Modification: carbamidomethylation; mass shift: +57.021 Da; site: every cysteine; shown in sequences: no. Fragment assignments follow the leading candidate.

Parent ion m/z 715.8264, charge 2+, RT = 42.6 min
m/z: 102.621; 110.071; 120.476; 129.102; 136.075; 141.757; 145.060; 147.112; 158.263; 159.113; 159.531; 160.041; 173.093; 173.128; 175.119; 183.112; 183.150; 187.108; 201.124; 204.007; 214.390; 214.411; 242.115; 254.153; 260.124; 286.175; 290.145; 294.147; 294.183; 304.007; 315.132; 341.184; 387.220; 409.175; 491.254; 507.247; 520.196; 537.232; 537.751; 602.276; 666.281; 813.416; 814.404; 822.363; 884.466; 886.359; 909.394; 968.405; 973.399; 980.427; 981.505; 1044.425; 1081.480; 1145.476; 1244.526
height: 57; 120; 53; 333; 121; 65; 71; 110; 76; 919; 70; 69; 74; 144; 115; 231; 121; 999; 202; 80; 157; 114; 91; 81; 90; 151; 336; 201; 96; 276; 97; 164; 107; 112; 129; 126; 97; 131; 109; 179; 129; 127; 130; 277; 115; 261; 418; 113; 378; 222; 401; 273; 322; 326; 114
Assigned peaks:
129.102	y1-H2O
136.075	Imm-Y
145.060	int(SG)
147.112	y1
159.113	a2
173.093	int(TA)
173.128	int(VT-CO)
183.112	int(VT-H2O)
187.108	b2
201.124	int(VT)
242.115	int(TAS-H2O)
260.124	int(TAS)
286.175	b3
294.147	y2
387.220	b4
409.175	y3
537.232	y4
602.276	y5-CH4SO
666.281	y5
822.363	y7-CH4SO
886.359	y7
909.394	y8-CH4SO
973.399	y8
980.427	y9-CH4SO
1044.425	y9
1081.480	y10-CH4SO
1145.476	y10
Suggested sequence: SVVTASGYEQDM[Oxidation]K
Reliability: high, 99%
Mass error: -0.9 ppm
Share of listed intensity explained: 66%
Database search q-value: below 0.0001
Order not shown by the fragments: S1-V2, G7-Y8

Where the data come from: The sample was taken from Helicobacter cinaedi CCUG 18818 = ATCC BAA-847. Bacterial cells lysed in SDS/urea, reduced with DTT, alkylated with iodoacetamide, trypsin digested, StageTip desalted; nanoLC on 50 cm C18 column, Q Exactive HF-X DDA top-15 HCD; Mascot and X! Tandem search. The protease used was trypsin.